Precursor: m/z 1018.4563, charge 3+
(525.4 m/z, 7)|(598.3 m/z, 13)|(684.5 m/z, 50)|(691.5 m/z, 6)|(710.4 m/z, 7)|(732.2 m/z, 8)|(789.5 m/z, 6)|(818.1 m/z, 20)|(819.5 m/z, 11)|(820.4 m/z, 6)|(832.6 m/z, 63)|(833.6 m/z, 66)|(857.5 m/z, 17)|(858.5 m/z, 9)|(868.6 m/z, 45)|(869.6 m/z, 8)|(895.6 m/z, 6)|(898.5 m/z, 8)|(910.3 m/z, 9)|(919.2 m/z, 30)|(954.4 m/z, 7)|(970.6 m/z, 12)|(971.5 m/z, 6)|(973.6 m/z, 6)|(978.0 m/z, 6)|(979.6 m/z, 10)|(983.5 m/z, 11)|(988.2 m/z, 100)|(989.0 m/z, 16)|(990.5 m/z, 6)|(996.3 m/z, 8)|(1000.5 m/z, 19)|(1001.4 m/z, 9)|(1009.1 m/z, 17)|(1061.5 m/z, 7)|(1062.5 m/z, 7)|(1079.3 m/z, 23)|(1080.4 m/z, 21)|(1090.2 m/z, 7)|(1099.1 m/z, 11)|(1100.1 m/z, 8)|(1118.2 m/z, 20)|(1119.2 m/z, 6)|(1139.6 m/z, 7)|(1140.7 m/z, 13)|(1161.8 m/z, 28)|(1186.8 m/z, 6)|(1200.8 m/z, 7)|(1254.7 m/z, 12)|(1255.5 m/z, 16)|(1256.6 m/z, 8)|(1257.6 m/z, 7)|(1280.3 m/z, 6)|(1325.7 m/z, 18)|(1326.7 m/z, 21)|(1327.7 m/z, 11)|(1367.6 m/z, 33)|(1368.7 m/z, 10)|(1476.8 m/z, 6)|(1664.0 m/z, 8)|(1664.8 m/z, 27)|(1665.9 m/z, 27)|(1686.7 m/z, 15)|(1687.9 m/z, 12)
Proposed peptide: VSEGAQC(+57.02)SPYPNEGPLPDGQIC(+57.02)VSGFC(+57.02)K
Confidence: very likely
Other candidates: none found
Modified residues: carbamidomethylation on C7, carbamidomethylation on C22 and carbamidomethylation on C27
Molecular formula: C129H197N35O45S3
Explained intensity: 41%
Bonds covered: 9 of 27
Species: Magallana gigas
Precursor neutral mass: 3052.347 Da
Order not fixed by the main ion series: V1-C7, P9-Y10, P11-E13, P15-L16, P17-Q20, C22-V23, S24-K28
Peak labels: 598.3 y5 | 857.5 y7 | 970.6 y8 | 1367.6 y12 | 684.5 y12^2+ | 789.5 y14^2+ | 818.1 y15^2+ | 988.2 y18^2+ | 1118.2 y20^2+ | 1161.8 y21^2+ | 732.2 b7 | 819.5 b8 | 1079.3 b10 | 1686.7 b16 | 1099.1 b21^2+ | 898.5 b9-18 | 820.4 b8 isotope | 858.5 y7 isotope | 971.5 y8 isotope | 1368.7 y12 isotope | 1687.9 b16 isotope

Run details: Material from Magallana gigas was analysed. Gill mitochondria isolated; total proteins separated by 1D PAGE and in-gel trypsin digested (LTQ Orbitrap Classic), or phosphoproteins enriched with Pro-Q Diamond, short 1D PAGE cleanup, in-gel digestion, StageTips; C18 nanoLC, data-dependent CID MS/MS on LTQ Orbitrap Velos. Sample conditions: material: gill mitochondria; extract: phosphoprotein-enriched mitochondrial proteins. Protease: trypsin. MS2 resolution: low (0.5 m/z tolerance).